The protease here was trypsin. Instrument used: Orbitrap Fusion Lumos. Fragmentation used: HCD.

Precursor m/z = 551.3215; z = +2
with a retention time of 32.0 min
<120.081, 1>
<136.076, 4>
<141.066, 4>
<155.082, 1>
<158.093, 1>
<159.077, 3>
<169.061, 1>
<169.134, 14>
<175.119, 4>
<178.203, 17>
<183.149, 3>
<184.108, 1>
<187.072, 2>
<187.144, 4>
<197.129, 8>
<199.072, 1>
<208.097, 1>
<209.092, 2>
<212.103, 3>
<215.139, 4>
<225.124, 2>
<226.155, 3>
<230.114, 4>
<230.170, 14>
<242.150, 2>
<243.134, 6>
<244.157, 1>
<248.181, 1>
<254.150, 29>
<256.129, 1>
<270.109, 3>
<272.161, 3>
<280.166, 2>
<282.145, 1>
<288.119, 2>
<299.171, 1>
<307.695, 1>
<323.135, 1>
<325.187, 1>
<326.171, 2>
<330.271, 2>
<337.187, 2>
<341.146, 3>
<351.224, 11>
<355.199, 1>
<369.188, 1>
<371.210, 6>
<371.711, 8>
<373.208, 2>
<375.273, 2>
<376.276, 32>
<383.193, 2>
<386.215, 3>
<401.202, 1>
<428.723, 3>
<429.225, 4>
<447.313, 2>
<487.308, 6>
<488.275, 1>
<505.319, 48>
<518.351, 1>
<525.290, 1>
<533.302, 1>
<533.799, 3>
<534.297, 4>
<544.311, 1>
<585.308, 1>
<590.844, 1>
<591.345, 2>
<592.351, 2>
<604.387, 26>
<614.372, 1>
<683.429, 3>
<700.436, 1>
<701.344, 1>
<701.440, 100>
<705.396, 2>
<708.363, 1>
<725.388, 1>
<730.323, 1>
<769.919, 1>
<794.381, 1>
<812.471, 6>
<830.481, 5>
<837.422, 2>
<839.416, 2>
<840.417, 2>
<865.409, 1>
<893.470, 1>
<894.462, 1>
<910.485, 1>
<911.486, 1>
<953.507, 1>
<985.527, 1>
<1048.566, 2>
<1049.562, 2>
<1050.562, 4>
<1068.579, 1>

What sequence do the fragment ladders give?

The precursor is at m/z 551.3215, its charge is 2+, and its neutral mass is 1100.628 Da.

y series from the C-terminal end, starting value H2O + H+ (19.018):
y1 376.276: +357.258 = K(+229.16)
y2 505.319: +129.043 = E
y3 604.387: +99.068 = V
y4 701.440: +97.053 = P
y5 830.481: +129.041 = E
MH+ minus the last y ion: 271.15 = residues left unassigned

The b series goes from the N-terminus, and its starting value is a proton (1.007):
b2 159.077: +158.070 = perhaps A + S, or G + T (order unknown)
b3 272.161: +113.084 = L/I
b4 401.202: +129.041 = E

So far the sequence reads (158.070 Da)LEPVEK[+229.1629], with masses in place of the unread parts. Each L may be isoleucine.

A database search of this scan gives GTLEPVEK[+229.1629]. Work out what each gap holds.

- GT: calculated 158.069, observed 158.070
Calculated mass 1100.628 Da; observed 1100.628 Da.

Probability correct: 0.99
What each peak is:
- y1 +K[+229.1629], 376.28
- y2 +E, 505.32
- y3 +V, 604.39
- y4 +P, 701.44
- y4++, 351.22
- y5 +E, 830.48
- b2 +GT, 159.08
- b3 +L, 272.16
- b4 +E, 401.20
- y2-H2O, 487.31
- y4-H2O, 683.43
- y5-H2O, 812.47
- b2-H2O, 141.07
- b3-H2O, 254.15
- b4-H2O, 383.19
- b7-H2O, 708.36
- a4, 373.21
- internal PV-CO, 169.13
- internal TL-CO, 187.14
- internal PV, 197.13
- internal TL, 215.14
- internal LE-H2O, 225.12
- internal LE, 243.13
- internal EPV, 326.17
- intact tag, 230.17